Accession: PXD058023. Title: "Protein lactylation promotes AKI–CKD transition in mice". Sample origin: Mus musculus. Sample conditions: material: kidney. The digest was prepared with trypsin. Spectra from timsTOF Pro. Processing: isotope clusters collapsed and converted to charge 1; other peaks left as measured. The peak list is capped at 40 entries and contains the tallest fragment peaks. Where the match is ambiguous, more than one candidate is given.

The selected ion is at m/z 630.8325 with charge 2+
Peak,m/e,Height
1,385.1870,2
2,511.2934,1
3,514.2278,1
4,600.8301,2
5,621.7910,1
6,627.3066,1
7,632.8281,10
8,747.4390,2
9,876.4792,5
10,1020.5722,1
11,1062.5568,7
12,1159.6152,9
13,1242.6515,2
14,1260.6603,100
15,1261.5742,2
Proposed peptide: TPWELK(lac)WTK (confidence 80%) or TPWELKWTK(lac) (confidence 5%)
Precursor neutral mass: 1259.650 Da
Annotated peaks, assuming the first:
385.1870  b3
514.2278  b4
627.3066  b5
747.4390  y5
876.4792  y6
1062.5568  y7
1159.6152  y8
1260.6603  parent